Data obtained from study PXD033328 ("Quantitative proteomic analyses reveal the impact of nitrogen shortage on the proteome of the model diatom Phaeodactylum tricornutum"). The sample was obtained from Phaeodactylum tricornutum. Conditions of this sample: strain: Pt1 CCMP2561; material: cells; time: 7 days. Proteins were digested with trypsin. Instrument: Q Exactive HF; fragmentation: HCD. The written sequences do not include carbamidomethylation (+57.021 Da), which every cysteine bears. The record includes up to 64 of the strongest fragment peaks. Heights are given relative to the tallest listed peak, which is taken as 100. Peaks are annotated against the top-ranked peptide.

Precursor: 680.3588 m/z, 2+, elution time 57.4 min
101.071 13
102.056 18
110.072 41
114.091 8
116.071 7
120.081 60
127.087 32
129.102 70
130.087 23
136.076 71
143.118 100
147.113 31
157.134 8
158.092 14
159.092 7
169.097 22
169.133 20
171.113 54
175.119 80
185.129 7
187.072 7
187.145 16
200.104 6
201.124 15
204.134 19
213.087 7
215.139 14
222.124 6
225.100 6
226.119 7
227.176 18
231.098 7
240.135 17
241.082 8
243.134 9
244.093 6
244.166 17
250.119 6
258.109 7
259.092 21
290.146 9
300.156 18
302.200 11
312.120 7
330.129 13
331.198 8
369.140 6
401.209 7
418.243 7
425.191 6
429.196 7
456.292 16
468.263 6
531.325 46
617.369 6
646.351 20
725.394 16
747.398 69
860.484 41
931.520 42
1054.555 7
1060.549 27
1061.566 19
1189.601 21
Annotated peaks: [(175.119, "y1"), (290.146, "y2"), (418.243, "y3"), (531.325, "y4"), (646.351, "y5"), (747.398, "y6"), (860.484, "y7"), (931.520, "y8"), (1189.601, "y10"), (171.113, "b2"), (300.156, "b3"), (429.196, "b4"), (158.092, "y1-NH3"), (143.118, "a2"), (157.134, "AI-CO internal"), (185.129, "AI internal"), (187.145, "IT-CO internal"), (215.139, "IT internal"), (231.098, "EE-CO internal"), (241.082, "EE-H2O internal"), (243.134, "IE internal"), (259.092, "EE internal"), (312.120, "EEA-H2O internal"), (330.129, "EEA internal"), (102.056, "imm(E)")]
Call: GIEEAITDLKDR
P(correct): 0.99
Other candidates: none
Elemental formula: C57H98N16O22
Calculated mass: 1358.7042 Da
Mass error: -0.8 ppm
Explained intensity: 49%
Cleavages seen: 10 of 11
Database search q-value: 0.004
Source protein: Histone linker H1 (H1, B7FX66)
Protein positions: 55-66
Neutral mass: 1358.703 Da